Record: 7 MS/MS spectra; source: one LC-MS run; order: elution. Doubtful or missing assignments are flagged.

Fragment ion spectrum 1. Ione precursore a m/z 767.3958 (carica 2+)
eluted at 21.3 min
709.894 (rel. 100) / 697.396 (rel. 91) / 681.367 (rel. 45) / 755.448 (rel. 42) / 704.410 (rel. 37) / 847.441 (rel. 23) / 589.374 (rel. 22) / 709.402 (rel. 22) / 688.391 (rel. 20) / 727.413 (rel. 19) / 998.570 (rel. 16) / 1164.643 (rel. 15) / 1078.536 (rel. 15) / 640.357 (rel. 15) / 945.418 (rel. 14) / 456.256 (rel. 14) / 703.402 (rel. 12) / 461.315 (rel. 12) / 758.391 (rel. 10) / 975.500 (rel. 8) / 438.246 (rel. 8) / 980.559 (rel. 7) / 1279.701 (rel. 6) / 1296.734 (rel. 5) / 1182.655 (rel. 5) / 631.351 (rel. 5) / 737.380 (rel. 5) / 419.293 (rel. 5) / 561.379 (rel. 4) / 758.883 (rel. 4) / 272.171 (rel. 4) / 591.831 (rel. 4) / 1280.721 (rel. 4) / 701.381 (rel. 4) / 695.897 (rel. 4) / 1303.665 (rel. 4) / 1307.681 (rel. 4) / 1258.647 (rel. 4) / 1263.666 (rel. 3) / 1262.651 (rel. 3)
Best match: (+304.21)-RQPS(+79.97)PQPSPR
Assignment confidence: 0.99
Other candidates: n/a
Annotation: y2 at 272.17 | y4-H2O at 438.25 | y4 at 456.26 | b1 at 461.32 | a2 at 561.38 | b2 at 589.37 | b9-H3PO4²⁺ at 631.35 | y6 at 681.37 | b4-H3PO4 at 755.45 | parent-H2O²⁺ at 758.39 | parent-NH3²⁺ at 758.88 | y8-H3PO4 at 847.44 | y8 at 945.42 | y9-H3PO4 at 975.50 | b6-H3PO4 at 980.56 | b6 at 1078.54 | b8-H3PO4 at 1164.64

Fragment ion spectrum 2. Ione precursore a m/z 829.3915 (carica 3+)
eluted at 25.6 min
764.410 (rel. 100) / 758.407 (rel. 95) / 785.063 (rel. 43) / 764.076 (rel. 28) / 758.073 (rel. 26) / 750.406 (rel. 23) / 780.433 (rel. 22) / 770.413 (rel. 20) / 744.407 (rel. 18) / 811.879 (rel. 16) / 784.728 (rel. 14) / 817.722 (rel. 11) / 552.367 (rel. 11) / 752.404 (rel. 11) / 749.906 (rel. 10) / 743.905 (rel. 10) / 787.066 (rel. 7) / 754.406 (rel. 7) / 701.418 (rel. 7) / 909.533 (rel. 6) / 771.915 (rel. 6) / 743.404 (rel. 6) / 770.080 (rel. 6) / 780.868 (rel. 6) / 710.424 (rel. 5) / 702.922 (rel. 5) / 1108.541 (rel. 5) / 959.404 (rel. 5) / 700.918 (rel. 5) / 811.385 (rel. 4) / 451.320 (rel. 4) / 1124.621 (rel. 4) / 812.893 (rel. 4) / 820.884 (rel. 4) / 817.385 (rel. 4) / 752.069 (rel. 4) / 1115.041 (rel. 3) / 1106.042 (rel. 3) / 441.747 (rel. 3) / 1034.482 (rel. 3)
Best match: (+304.21)-GRASS(+79.97)HS(+79.97)SQSQGGGSVTK(+304.21)
Assignment confidence: 0.25
Other candidates: (+304.21)-GRAS(+79.97)SHS(+79.97)SQSQGGGSVTK(+304.21) (0.20); (+304.21)-GRASS(+79.97)HSS(+79.97)QSQGGGSVTK(+304.21) (0.15); (+304.21)-GRAS(+79.97)SHSS(+79.97)QSQGGGSVTK(+304.21) (0.10)
Annotation under the best match: b6-H3PO4²⁺ at 441.75 | y1 at 451.32 | y2 at 552.37 | y7 at 909.53 | b16-NH3²⁺ at 959.40 | y9 at 1124.62

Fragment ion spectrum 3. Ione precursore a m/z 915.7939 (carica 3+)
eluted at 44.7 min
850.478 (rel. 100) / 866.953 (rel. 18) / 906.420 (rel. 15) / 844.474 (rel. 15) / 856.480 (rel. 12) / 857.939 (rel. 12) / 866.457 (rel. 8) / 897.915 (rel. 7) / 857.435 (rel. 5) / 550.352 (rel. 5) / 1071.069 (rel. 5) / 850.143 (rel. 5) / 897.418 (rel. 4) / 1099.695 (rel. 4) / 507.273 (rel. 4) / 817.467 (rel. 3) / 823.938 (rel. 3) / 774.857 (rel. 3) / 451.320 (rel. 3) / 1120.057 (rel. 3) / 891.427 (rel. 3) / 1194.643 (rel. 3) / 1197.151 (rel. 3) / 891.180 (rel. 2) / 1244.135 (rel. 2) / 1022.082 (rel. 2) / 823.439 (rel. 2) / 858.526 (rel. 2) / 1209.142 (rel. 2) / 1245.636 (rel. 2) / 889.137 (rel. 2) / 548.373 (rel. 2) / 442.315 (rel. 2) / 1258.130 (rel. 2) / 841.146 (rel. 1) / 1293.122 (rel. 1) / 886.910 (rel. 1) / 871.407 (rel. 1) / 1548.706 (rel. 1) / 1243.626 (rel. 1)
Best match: (+304.21)-SDS(+79.97)EEK(+304.21)S(+79.97)DSEK(+304.21)K(+304.21)
Assignment confidence: 0.90
Other candidates: n/a
Annotation: y2²⁺ at 442.32 | y1 at 451.32 | b2 at 507.27 | y4²⁺ at 550.35 | b8-H3PO4²⁺ at 774.86 | y7-H3PO4²⁺ at 858.53 | y10-H3PO4²⁺ at 1071.07 | y4 at 1099.70 | y10²⁺ at 1120.06 | b8-H3PO4 at 1548.71

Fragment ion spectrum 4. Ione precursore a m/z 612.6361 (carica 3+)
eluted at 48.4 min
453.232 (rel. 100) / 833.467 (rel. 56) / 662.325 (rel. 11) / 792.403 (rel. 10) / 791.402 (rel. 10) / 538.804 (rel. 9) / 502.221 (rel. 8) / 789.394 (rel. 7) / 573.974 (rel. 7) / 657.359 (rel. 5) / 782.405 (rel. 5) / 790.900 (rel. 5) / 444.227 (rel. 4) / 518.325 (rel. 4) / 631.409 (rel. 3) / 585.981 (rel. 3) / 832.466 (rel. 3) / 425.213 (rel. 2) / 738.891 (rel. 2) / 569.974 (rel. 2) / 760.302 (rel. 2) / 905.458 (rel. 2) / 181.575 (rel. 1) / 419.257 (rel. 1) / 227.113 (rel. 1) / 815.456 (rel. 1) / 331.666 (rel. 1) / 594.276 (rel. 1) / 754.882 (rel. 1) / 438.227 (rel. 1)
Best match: (+304.21)-NVLSDSRPAS(+79.97)YSR
Assignment confidence: 0.99
Other candidates: n/a
Annotation: y6-H3PO4²⁺ at 331.67 | b1 at 419.26 | y3 at 425.21 | y8-H3PO4²⁺ at 453.23 | y8²⁺ at 502.22 | b2 at 518.33 | b7²⁺ at 538.80 | b3 at 631.41 | b10-H3PO4²⁺ at 657.36 | y6-H3PO4 at 662.33 | b11-H3PO4²⁺ at 738.89 | y6 at 760.30 | b12-H3PO4²⁺ at 782.41 | b5-H2O at 815.46 | b5 at 833.47 | y8-H3PO4 at 905.46

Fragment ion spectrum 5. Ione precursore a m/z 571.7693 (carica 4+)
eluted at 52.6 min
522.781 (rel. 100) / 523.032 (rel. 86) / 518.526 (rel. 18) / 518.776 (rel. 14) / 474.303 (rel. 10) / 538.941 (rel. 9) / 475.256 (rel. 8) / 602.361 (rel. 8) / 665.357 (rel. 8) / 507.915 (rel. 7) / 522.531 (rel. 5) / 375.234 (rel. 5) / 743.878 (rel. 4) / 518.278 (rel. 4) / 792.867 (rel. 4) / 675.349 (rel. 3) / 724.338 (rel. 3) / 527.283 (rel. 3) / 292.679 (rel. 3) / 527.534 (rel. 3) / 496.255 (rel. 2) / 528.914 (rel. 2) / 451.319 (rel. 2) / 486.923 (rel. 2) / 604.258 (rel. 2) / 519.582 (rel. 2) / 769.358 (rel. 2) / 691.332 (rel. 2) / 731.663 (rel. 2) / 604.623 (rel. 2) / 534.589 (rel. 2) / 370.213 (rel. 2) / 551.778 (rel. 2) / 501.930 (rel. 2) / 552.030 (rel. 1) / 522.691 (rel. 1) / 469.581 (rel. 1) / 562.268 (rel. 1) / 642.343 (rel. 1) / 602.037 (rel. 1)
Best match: (+304.21)-SFGS(+79.97)PNRAYT(+79.97)HQVVTR
Assignment confidence: 0.40
Other candidates: (+304.21)-SFGS(+79.97)PNRAY(+79.97)THQVVTR (0.30); (+304.21)-S(+79.97)FGSPNRAYT(+79.97)HQVVTR (0.10); (+304.21)-S(+79.97)FGSPNRAY(+79.97)THQVVTR (0.05)
Annotation under the best match: y5-H2O²⁺ at 292.68 | y6²⁺ at 370.21 | y3 at 375.23 | y4 at 474.30 | y12³⁺ at 507.92 | y5 at 602.36 | b12³⁺ at 604.26 | b4-H3PO4 at 665.36 | b10-H3PO4²⁺ at 724.34 | b11-H3PO4²⁺ at 792.87

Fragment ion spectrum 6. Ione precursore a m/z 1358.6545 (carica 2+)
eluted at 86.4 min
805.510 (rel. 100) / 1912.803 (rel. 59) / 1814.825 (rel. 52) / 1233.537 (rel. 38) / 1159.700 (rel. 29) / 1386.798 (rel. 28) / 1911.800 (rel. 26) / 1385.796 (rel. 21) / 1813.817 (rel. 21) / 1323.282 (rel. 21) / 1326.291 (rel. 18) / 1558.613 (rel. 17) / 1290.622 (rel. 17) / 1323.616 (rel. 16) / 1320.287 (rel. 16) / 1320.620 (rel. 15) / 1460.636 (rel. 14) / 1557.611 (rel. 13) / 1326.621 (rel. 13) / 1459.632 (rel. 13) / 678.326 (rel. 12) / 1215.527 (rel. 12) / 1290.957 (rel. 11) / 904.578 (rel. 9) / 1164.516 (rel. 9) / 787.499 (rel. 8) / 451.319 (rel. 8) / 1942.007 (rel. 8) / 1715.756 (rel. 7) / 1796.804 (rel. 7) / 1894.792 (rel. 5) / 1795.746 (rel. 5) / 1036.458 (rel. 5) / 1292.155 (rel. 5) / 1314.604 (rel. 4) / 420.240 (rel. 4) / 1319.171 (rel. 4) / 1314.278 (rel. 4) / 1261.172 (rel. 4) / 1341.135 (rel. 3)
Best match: (+304.21)-DEEPTC(+57.02)QS(+79.97)PEPSAVPGSLK(+304.21)
Assignment confidence: 0.99
Other candidates: n/a
Annotation: b1 at 420.24 | y1 at 451.32 | b3 at 678.33 | y5-H2O at 787.50 | y5 at 805.51 | y6 at 904.58 | b6 at 1036.46 | y9 at 1159.70 | b7 at 1164.52 | b8-H3PO4 at 1233.54 | y11 at 1385.80 | y11 iso1 at 1386.80 | b10-H3PO4 at 1459.63 | b10-H3PO4 iso1 at 1460.64 | b10 at 1557.61 | b10 iso1 at 1558.61 | b14-H3PO4 at 1813.82 | b14 at 1911.80

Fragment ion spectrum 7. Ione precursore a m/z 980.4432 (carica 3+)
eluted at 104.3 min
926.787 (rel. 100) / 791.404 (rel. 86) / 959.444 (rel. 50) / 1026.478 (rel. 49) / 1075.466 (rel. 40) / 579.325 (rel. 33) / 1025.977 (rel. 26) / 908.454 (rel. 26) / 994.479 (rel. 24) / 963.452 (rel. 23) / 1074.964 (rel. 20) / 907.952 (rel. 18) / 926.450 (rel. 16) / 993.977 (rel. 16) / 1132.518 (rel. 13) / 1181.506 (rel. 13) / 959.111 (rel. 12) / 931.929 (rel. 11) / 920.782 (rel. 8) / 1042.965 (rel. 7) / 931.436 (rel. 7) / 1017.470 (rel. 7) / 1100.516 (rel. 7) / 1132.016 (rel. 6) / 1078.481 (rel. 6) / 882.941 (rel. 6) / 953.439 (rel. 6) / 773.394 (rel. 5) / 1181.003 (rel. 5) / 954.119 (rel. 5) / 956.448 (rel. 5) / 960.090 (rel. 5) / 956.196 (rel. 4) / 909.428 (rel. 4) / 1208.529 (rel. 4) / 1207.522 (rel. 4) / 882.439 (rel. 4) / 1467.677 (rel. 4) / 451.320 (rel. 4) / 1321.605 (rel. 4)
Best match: (+304.21)-GPSQM(+15.99)RAS(+79.97)QEFLEDGDPDGLFSR
Assignment confidence: 0.60
Other candidates: (+304.21)-GPS(+79.97)QM(+15.99)RASQEFLEDGDPDGLFSR (0.30)
Annotation under the best match: y5 at 579.33 | y7-H2O at 773.39 | y7 at 791.40 | b13-H3PO4²⁺ at 882.44 | b13-H3PO4²⁺ iso1 at 882.94 | parent-CH4SO³⁺ at 959.11 | y9 at 963.45 | b16-H3PO4²⁺ at 1025.98 | b16-H3PO4²⁺ iso1 at 1026.48 | b16²⁺ at 1074.96 | b16²⁺ iso1 at 1075.47 | y10 at 1078.48 | b18-H3PO4²⁺ at 1132.02 | b18-H3PO4²⁺ iso1 at 1132.52 | b18²⁺ at 1181.00 | b18²⁺ iso1 at 1181.51 | y11 at 1207.52 | y11 iso1 at 1208.53 | y13 at 1467.68

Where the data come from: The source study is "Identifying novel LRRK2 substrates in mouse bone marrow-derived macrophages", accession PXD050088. Sample organism: Mus musculus. The study asks how the Parkinson's disease-linked LRRK2 G2019S variant, and a kinase-dead D1994A mutant, change LRRK2 substrate phosphorylation in mouse bone marrow-derived macrophages after lysosomal damage. Wild-type and mutant macrophages, untreated or treated with LLOMe, were compared by TMTpro 16-plex proteomics and phosphoproteomics with four replicates per condition. Sample details: material: bone marrow-derived macrophages. The proteins had been digested by trypsin. Fragment spectra were generated by CID and measured on Orbitrap Eclipse.